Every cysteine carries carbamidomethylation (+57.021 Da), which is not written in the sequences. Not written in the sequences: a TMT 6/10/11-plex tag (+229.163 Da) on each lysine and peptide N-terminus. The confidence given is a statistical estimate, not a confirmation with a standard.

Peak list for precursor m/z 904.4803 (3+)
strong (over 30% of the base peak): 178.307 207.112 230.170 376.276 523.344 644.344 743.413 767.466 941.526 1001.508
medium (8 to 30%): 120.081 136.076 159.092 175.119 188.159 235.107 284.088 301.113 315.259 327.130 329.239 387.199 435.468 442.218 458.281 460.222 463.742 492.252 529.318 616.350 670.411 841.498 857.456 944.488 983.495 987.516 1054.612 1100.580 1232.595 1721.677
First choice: VEGEVNSGVGQDGSLLSSPFFK
Confidence in the match: almost certain, 99%
Formula: C115[13C]8H193N27[15N]2O39; Theoretical neutral mass: 2710.4220 Da; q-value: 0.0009; Taxon: Mus musculus
Marked peaks:
m/z 120.081: imm F
m/z 230.170: cleaved tag
m/z 301.113: int GQD
m/z 329.239: b1
m/z 376.276: y1
m/z 458.281: b2
m/z 523.344: y2
m/z 616.350: a4
m/z 644.344: b4
m/z 670.411: y3
m/z 743.413: b5
m/z 767.466: y4
m/z 857.456: b6
m/z 941.526: y6
m/z 944.488: b7
m/z 983.495: b8-H2O
m/z 1001.508: b8
m/z 1054.612: y7
m/z 1100.580: b9

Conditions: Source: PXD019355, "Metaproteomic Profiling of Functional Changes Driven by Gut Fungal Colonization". Species: Mus musculus. Sample details: material: jejunal tissue. Proteins were cut into peptides with trypsin. Note that the data were acquired on Orbitrap Fusion Lumos with HCD fragmentation.